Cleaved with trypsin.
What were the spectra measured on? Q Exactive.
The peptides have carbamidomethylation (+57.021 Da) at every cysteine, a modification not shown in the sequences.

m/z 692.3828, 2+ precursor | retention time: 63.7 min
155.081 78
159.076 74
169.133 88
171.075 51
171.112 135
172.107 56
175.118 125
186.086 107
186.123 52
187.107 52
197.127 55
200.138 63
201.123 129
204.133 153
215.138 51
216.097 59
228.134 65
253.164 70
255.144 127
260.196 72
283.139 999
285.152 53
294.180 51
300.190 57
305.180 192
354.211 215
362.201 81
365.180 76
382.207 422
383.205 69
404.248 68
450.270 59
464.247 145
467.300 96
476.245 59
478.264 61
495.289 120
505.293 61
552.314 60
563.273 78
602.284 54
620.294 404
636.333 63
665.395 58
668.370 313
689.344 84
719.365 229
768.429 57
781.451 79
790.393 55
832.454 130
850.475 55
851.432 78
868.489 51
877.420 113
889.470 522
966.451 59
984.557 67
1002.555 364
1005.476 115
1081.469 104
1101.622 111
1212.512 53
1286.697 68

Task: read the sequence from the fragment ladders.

Precursor m/z 692.3828 at 2+ works out to 1382.751 Da neutral mass.

Stepping through the y ions from the C-terminus, beginning from water plus a proton (19.018):
y2 204.133: +185.115 = a gap consistent with G + K
y3 305.180: +101.047 = T
y4 362.201: +57.021 = G
y5 476.245: +114.044 = N
y6 563.273: +87.028 = S
y7 620.294: +57.021 = G
y8 719.365: +99.071 = V
y9 832.454: +113.089 = L/I
y10 889.470: +57.016 = G
y11 1002.555: +113.085 = L/I
y12 1101.622: +99.067 = V
y14 1286.697: +185.075 = a gap consistent with A + N, or G + Q
Step from the final y ion to the whole peptide (MH+): 97.06 = P

The b series goes from the N-terminus, and its starting value is a proton (1.007):
b2 155.081: +154.074 = a gap consistent with G + P
b3 283.139: +128.058 = Q
b4 382.207: +99.068 = V
b5 495.289: +113.082 = L/I
b6 552.314: +57.025 = G
b7 665.395: +113.081 = L/I

Across the two ladders, b 155.081 to the complement of y 1286.697: 57.01 = G

Sequence with mass gaps: PGQVLGLVGSNGT[185.115]. Mass does not tell L from I, so L stands for either.

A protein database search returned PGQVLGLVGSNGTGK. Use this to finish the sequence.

GK accounts for the 185.115 gap (calc. 185.116).
Peptide mass: 1382.752 Da (calculated).

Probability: 99%
Fragment ions: 155.081 is b2 | 159.076 is internal GT | 171.112 is internal LG | 186.086 is internal GQ | 186.123 is y2-H2O | 187.107 is y2-NH3 | 200.138 is internal QV-CO | 204.133 is y2 | 216.097 is internal GTG | 228.134 is internal QV | 255.144 is a3 | 283.139 is b3 | 285.152 is internal GQV | 305.180 is y3 | 354.211 is a4 | 362.201 is y4 | 365.180 is b4-NH3 | 382.207 is b4 | 476.245 is y5 | 478.264 is b5-NH3 | 495.289 is b5 | 552.314 is b6 | 563.273 is y6 | 602.284 is y7-H2O | 620.294 is y7 | 665.395 is b7 | 719.365 is y8 | 832.454 is y9 | 889.470 is y10 | 1002.555 is y11 | 1101.622 is y12 | 1286.697 is y14